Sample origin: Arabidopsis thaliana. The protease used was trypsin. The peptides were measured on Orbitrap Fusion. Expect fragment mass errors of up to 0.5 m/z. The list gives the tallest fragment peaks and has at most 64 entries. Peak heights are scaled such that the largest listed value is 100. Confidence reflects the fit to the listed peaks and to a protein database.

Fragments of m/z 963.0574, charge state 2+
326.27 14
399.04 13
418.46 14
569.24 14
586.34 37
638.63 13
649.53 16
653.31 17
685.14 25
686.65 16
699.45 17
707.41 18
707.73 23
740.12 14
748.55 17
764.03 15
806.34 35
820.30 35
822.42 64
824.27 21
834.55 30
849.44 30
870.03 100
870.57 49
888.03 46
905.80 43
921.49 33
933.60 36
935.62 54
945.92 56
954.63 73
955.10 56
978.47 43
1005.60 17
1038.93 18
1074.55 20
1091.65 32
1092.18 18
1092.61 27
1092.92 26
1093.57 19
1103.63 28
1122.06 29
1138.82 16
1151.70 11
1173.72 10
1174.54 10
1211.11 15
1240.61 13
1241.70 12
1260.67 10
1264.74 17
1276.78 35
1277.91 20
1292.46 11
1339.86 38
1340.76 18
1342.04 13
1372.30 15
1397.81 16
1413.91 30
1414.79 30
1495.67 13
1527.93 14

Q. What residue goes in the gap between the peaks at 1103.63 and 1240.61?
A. Delta = 136.98; match: histidine (H) (residue mass 137.06).

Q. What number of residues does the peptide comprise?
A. A total of 17 residues.

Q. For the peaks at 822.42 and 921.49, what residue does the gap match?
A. Subtraction gives 99.07, which matches the residue mass of valine (V) (99.07).

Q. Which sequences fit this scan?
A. ADVLLHK[Carbamidomethyl]IGVHVRPLSN (0.90)

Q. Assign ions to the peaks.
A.
586.34 y5
822.42 y7
921.49 y8
978.47 y9
1091.65 y10
1276.78 y11
1413.91 y12
707.41 y12++
764.03 y13++
870.03 y15++
834.55 b7
1103.63 b10
1240.61 b11
1339.86 b12
748.55 b13++
569.24 y5-NH3
1241.70 b11 iso1
1277.91 y11 iso1
1340.76 b12 iso1
1414.79 y12 iso1

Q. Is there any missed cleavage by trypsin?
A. Missed sites: 0.